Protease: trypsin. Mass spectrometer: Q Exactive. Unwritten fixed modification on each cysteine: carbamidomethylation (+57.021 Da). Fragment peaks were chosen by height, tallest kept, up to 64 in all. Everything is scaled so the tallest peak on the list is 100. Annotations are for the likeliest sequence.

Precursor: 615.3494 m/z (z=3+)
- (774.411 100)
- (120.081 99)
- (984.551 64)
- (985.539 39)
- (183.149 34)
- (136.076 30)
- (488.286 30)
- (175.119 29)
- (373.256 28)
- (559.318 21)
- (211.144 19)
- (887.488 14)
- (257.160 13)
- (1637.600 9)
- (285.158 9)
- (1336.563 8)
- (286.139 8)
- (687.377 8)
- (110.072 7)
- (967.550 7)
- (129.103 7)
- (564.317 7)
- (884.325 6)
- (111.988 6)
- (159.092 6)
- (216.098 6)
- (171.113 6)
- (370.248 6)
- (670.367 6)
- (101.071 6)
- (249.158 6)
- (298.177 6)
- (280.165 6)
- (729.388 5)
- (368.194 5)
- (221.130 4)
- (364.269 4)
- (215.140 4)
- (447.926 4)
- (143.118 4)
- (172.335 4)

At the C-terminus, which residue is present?
Arginine, written R.

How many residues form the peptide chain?
Number of residues: 18.

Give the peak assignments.
101.071 → imm(Q)
120.081 → imm(F)
143.118 → a2
171.113 → b2
175.119 → y1
183.149 → internal LP-28
211.144 → internal LP
215.140 → internal LT
216.098 → internal SQ
257.160 → y2-17
280.165 → y5^2
285.158 → b4
286.139 → internal ADV
298.177 → internal PLS
373.256 → y3
488.286 → y4
559.318 → y5
687.377 → y6
729.388 → b8-18
774.411 → y7
887.488 → y8
984.551 → y9

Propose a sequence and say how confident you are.
LGGGLTTFLPLSQADVVR [99%]

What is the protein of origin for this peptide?
Cytidylate kinase (cmk, S6A0W4, Treponema pedis), residues 359 to 376.